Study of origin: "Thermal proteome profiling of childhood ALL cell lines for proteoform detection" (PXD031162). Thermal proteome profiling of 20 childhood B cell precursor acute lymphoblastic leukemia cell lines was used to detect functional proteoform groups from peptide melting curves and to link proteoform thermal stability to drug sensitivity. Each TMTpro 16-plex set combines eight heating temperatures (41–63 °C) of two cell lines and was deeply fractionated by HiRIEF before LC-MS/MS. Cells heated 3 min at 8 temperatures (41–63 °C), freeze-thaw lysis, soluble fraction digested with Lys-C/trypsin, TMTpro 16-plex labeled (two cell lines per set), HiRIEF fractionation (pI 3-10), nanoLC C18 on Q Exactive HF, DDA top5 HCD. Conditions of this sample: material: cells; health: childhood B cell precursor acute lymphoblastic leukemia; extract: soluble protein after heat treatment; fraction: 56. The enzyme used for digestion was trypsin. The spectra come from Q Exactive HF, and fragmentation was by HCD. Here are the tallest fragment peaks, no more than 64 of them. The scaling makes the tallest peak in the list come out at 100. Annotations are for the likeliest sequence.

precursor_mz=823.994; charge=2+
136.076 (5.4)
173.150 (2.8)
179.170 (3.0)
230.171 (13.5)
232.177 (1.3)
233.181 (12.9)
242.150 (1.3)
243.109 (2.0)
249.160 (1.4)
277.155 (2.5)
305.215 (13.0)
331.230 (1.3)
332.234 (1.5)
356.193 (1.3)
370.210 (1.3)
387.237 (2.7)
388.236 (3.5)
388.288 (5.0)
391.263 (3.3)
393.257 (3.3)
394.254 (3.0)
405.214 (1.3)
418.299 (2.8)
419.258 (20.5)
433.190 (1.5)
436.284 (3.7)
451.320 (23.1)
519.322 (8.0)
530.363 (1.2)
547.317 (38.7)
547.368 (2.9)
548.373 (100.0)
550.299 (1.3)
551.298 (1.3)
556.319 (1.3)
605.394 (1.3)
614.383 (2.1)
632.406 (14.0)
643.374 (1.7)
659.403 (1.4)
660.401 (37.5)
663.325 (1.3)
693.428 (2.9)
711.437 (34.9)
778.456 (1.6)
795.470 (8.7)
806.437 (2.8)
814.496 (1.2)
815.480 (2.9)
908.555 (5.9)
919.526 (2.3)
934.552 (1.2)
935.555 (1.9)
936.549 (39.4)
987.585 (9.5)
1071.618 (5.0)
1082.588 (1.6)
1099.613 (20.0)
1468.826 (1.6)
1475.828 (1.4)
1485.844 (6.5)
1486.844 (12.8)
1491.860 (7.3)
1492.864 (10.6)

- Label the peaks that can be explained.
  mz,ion
451.320,y(1) +K[TMTpro]
548.373,y(2) +P
711.437,y(3) +Y
987.585,y(5) +YI
419.258,b(1) +[TMTpro]-N
547.317,b(2) +Q
660.401,b(3) +I
936.549,b(5) +YI
1099.613,b(6) +Y
530.363,y(2)-H2O
693.428,y(3)-H2O
643.374,b(3)-NH3
806.437,b(4)-NH3
919.526,b(5)-NH3
1082.588,b(6)-NH3
391.263,a(1)
519.322,a(2)
632.406,a(3)
908.555,a(5)
1071.618,a(6)
815.480,precursor-NH3(2+)
242.150,internal QI
249.160,internal IY-CO
277.155,internal IY
405.214,internal QIY
136.076,immonium Y
305.215,intact tag

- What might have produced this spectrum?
  [TMTpro]-NQIYIYPK[TMTpro]
Confidence in the match: 0.98
Alternative assignments: n/a

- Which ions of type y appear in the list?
  y1, y2, y3 and y5.

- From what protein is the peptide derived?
  Dedicator of cytokinesis protein 10 (DOCK10, Q96BY6), residues 673 to 680.

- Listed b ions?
  b1, b2, b3, b5 and b6.

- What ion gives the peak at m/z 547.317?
  m/z 547.317 is assigned as b(2), that is, the first 2 residues (NQ), charge 1+.